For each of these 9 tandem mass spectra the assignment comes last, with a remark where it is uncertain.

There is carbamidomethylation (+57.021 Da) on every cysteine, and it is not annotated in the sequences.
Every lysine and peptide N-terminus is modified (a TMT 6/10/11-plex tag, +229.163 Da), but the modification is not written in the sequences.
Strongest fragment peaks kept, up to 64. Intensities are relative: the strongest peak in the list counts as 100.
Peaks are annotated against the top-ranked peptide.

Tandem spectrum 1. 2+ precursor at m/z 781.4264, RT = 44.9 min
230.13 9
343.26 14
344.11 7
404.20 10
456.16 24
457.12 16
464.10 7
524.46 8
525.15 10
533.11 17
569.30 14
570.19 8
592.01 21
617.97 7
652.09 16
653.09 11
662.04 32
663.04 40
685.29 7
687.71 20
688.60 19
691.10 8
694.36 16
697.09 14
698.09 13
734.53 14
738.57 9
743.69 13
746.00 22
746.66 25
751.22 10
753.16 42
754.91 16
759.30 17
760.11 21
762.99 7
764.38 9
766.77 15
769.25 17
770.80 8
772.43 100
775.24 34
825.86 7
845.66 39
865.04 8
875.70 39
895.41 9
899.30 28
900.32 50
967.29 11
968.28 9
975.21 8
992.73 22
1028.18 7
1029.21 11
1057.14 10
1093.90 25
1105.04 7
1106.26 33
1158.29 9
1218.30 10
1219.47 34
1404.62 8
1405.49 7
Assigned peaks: none
Leading candidate: unassigned

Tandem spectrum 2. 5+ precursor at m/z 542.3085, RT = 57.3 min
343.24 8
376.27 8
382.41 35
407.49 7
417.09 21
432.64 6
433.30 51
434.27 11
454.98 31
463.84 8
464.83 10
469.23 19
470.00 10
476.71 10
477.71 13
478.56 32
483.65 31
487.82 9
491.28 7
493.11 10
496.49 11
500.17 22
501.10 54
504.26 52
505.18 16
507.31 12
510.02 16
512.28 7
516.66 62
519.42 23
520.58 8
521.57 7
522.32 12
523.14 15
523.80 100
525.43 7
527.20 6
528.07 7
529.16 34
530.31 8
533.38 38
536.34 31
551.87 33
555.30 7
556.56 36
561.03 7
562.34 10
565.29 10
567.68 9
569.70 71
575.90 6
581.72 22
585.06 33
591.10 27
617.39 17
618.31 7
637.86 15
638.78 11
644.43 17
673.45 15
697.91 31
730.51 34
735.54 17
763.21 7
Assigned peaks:
* 376.27 = y1 +K
* 433.30 = y2 +G
* 504.26 = y3 +A
* 617.39 = y4 +L
* 637.86 = y9^2+
* 673.45 = y10^2+ +A
* 730.51 = y11^2+ +N
* 556.56 = b6^2+
* 697.91 = b14^3+
* 434.27 = y2 iso1
* 505.18 = y3 iso1
* 618.31 = y4 iso1
Leading candidate: SNKPIIHNAISHCCLAGK (80%)

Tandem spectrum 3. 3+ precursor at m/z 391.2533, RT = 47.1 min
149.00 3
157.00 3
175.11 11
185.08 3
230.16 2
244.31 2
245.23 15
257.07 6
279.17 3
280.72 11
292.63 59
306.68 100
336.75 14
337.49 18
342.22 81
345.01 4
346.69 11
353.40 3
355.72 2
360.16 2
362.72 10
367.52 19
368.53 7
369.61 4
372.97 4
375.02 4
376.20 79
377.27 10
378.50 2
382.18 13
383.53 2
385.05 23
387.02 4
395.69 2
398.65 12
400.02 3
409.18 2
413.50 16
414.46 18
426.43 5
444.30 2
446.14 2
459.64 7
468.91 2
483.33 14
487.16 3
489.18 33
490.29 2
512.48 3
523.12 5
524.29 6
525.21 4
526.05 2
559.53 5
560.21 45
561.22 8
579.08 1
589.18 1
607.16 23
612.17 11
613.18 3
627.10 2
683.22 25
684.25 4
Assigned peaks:
* 376.20 = y1 +K
* 489.18 = y2 +L
* 245.23 = y2^2+
* 560.21 = y3 +A
* 280.72 = y3^2+
* 612.17 = b4
* 306.68 = b4^2+
* 683.22 = b5 +A
* 342.22 = b5^2+
* 398.65 = b6^2+ +L
* 377.27 = y1 iso1
* 490.29 = y2 iso1
* 561.22 = y3 iso1
* 613.18 = b4 iso1
* 684.25 = b5 iso1
Leading candidate: SPPTALK (20%); alternatively PPSTALK (10%)

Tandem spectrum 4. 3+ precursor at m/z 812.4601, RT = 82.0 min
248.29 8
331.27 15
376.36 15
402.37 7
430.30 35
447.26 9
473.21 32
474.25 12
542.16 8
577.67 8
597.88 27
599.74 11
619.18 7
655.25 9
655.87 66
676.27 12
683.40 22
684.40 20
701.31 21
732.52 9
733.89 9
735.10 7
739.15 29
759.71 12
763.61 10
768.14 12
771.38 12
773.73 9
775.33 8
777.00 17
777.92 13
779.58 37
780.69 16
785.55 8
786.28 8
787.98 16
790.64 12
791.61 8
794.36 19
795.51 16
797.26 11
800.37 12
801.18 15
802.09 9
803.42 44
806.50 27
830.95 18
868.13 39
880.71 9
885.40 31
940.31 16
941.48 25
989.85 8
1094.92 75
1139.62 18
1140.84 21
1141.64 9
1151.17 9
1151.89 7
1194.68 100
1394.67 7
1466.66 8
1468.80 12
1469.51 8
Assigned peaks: none
Leading candidate: unassigned

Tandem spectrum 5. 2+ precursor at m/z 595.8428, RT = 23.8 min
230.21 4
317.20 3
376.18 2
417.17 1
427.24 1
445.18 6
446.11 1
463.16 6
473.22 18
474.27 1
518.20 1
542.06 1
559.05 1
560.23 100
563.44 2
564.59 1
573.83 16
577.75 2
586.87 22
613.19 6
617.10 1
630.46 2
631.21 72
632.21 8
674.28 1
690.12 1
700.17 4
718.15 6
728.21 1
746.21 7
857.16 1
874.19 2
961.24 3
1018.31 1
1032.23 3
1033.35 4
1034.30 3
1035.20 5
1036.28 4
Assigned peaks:
* 376.18 = y1 +K
* 473.22 = y2 +P
* 560.23 = y3 +S
* 746.21 = y5 +EG
* 317.20 = b1 +S
* 445.18 = b2 +Q
* 631.21 = b4 +EG
* 718.15 = b5 +S
* 613.19 = b4-H2O
* 700.17 = b5-H2O
* 586.87 = parent-H2O^2+
* 446.11 = b2 iso1
* 474.27 = y2 iso1
* 632.21 = b4 iso1
Leading candidate: SQEGSPK (90%)
Theoretical neutral mass: 1189.6708 Da
Intensity explained: 79%
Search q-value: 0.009
Protein's organism: Mus musculus

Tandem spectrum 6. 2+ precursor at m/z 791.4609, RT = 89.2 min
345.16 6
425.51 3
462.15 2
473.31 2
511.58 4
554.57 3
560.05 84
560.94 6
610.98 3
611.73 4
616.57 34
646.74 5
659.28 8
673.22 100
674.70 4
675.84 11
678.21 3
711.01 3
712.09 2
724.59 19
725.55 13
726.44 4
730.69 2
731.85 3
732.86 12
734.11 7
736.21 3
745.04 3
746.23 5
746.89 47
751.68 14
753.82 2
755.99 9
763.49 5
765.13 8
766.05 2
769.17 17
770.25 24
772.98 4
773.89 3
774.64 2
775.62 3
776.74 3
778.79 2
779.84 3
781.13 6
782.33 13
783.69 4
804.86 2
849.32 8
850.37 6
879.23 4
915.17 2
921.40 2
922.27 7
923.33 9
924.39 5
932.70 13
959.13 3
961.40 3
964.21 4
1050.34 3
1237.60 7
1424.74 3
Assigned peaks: none
Leading candidate: none found

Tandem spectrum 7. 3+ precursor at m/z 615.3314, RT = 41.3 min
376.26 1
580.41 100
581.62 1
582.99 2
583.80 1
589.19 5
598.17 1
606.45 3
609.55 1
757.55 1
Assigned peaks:
* 580.41 = b8^2+
Leading candidate: FGS(ph)VACDLLPVK (30%)

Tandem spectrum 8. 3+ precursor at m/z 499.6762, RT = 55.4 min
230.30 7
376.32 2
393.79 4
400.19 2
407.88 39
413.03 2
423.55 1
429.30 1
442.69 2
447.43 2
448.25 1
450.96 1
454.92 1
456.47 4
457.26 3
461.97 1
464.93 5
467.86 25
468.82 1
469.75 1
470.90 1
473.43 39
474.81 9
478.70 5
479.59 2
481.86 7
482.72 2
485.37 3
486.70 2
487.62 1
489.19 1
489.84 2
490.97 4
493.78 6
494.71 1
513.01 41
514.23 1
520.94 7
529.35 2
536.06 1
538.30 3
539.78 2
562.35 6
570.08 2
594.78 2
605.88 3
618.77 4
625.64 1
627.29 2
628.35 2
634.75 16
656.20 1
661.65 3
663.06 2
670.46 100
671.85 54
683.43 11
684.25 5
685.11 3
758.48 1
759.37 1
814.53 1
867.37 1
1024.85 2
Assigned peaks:
* 376.32 = y1 +K
* 473.43 = y2 +P
* 683.43 = y4 +PI
* 520.94 = y5^2+ +K
* 605.88 = y7^2+ +GI
* 407.88 = b4^2+
* 1024.85 = b6 +PI
* 513.01 = b6^2+
* 493.78 = parent-H2O^3+
* 684.25 = y4 iso1
Leading candidate: GGIKPIPK (80%)

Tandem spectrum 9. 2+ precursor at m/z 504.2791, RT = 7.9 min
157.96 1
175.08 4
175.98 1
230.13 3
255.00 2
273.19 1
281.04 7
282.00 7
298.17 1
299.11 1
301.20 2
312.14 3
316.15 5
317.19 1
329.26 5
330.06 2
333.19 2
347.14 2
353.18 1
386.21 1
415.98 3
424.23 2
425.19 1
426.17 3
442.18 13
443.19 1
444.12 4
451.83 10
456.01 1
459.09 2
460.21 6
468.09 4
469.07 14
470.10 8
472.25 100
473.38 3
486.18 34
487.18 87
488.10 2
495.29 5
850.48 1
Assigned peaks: none
Leading candidate: unknown

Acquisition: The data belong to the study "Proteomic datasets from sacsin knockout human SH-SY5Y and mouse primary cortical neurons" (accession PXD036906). The material is from Mus musculus. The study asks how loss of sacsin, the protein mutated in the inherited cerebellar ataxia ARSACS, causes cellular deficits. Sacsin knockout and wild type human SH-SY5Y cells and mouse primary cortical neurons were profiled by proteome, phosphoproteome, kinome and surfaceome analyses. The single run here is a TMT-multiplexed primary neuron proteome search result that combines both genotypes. The peptides come from proteins digested with trypsin. Fragmentation | CID. Expect fragment mass errors of up to 0.5 m/z.